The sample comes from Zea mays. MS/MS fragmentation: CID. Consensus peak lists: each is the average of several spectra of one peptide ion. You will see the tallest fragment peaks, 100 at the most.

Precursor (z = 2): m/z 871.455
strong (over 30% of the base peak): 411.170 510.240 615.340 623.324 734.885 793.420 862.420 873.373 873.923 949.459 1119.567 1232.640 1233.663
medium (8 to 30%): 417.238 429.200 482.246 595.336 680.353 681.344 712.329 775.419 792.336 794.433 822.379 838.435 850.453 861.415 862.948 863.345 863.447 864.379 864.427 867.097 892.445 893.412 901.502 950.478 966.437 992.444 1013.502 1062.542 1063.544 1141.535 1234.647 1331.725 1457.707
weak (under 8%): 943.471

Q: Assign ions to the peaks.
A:
417.238  y3 +IER
615.340  y5 +PT
892.445  y7 +YN
949.459  y8 +G
1062.542  y9 +L
1119.567  y10 +G
1232.640  y11 +L
1331.725  y12 +V
734.885  y13++ +H
411.170  b3 +SWH
510.240  b4 +V
623.324  b5 +L
680.353  b6 +G
793.420  b7 +L
850.453  b8 +G
1013.502  b9 +Y
775.419  b7-H2O
482.246  a4
862.420  p-H2O++
862.948  p-NH3++
794.433  b7 iso1
863.447  p-NH3++ iso1
950.478  y8 iso1
1063.544  y9 iso1
1233.663  y11 iso1
1234.647  y11 iso2

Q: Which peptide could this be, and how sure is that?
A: SWHVLGLGYNPTIER
Posterior probability: 99%

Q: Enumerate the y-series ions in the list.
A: y3, y5, y7, y8, y9, y10, y11, y12 and y13.

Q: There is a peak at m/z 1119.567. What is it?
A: The ion at m/z 1119.567 is y10, corresponding to the last 10 residues (GLGYNPTIER), charge 1+.

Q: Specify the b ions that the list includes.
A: b3, b4, b5, b6, b7, b8 and b9.